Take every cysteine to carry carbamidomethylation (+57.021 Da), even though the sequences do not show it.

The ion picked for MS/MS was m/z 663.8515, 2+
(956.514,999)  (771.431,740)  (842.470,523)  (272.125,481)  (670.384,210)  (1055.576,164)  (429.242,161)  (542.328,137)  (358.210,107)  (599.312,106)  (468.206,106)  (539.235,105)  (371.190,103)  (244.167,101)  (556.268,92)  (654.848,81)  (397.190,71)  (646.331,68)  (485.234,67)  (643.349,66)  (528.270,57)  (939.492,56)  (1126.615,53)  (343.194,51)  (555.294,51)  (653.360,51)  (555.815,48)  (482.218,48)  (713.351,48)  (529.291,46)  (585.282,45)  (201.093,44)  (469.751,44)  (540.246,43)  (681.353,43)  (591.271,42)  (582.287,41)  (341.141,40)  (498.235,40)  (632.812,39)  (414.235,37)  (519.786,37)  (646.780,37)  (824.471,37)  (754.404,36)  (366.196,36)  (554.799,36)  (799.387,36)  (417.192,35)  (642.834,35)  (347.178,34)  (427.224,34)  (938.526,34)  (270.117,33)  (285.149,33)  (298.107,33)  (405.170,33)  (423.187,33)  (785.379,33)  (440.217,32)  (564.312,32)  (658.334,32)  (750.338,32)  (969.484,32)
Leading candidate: AEAVNATQIANPK (prob. 99%)
Formula: C56H95N17O20 | Precursor error: -4.1 ppm | Cleavages seen: 10 of 12 | Observed mass: 1325.688 Da | Order not shown by the fragments: A1-E2, P12-K13
Peak identities:
(956.514,999) [y9]  (771.431,740) [y7]  (842.470,523) [y8]  (272.125,481) [b3]  (670.384,210) [y6]  (1055.576,164) [y10]  (429.242,161) [y4]  (542.328,137) [y5]  (358.210,107) [y3]  (599.312,106) [?]  (468.206,106) [b5-NH3]  (539.235,105) [b6-NH3]  (371.190,103) [b4]  (244.167,101) [y2]  (556.268,92) [b6]  (654.848,81) [precursor-H2O^2+]  (397.190,71) [?]  (646.331,68) [?]  (485.234,67) [b5]  (643.349,66) [?]  (528.270,57) [?]  (939.492,56) [y9-NH3]  (1126.615,53) [y11]  (343.194,51) [a4]  (555.294,51) [y11-NH3^2+]  (653.360,51) [y6-NH3]  (555.815,48) [?]  (482.218,48) [?]  (713.351,48) [?]  (529.291,46) [?]  (585.282,45) [?]  (201.093,44) [?]  (469.751,44) [y9-H2O^2+]  (540.246,43) [?]  (681.353,43) [?]  (591.271,42) [?]  (582.287,41) [?]  (341.141,40) [?]  (498.235,40) [?]  (632.812,39) [?]  (414.235,37) [internal-ATQI]  (519.786,37) [y10-NH3^2+]  (646.780,37) [?]  (824.471,37) [y8-H2O]  (754.404,36) [y7-NH3]  (366.196,36) [?]  (554.799,36) [y11-H2O^2+]  (799.387,36) [?]  (417.192,35) [?]  (642.834,35) [?]  (347.178,34) [?]  (427.224,34) [?]  (938.526,34) [?]  (270.117,33) [?]  (285.149,33) [?]  (298.107,33) [?]  (405.170,33) [?]  (423.187,33) [?]  (785.379,33) [b8]  (440.217,32) [?]  (564.312,32) [?]  (658.334,32) [?]  (750.338,32) [?]  (969.484,32) [b10]

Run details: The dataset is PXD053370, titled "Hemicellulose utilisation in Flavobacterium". Organism(s): Flavobacterium sp. F52. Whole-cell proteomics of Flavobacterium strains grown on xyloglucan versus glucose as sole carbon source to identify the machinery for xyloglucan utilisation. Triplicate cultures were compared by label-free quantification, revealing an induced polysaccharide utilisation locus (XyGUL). Experimental condition: strain: DSM2064 (UW101); material: whole cells; medium: minimal A medium with xyloglucan. The digesting enzyme was trypsin. The data come from Orbitrap Fusion.